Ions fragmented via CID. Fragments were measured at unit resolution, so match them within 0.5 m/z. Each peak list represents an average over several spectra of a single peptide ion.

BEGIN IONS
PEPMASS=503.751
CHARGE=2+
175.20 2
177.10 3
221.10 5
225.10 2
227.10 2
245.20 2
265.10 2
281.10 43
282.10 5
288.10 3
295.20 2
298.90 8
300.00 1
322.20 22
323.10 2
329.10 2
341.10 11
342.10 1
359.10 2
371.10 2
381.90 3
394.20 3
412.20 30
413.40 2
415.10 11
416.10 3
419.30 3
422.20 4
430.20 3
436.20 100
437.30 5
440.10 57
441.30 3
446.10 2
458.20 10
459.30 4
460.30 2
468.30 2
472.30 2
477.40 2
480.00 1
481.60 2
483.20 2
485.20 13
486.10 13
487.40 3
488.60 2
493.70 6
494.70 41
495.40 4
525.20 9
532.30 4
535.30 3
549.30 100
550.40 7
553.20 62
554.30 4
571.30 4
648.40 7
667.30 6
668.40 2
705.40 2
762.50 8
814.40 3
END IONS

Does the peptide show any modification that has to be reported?
None.

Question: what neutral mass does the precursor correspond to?
1005.487 Da, obtained as 2 × (m/z − 1.00728).

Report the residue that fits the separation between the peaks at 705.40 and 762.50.
The gap equals 57.10 and corresponds to glycine (G), which has a residue mass of 57.02.

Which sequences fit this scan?
1. EDGGVINFR - 99%

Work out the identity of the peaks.
y1 (175.20); b2-H2O (227.10); y2 (322.20); b4-H2O (341.10); b4 (359.10); y3-NH3 (419.30); y3 (436.20); y3 isotope (437.30); b5-H2O (440.10); b5-H2O isotope (441.30); b5 (458.20); b5 isotope (459.30); precursor-H2O^2 (494.70); y4-NH3 (532.30); y4 (549.30); y4 isotope (550.40); b6-H2O (553.20); b6-H2O isotope (554.30); b6 (571.30); y5 (648.40); b7-H2O (667.30); b7-H2O isotope (668.40); y6 (705.40); y7 (762.50); b8-H2O (814.40)

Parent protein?
Nascent polypeptide-associated complex subunit beta (btf3, Q92371), residues 64 to 72.

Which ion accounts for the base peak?
The ion observed at m/z 549.30 is y4. It represents the last 4 residues (INFR), charge 1+.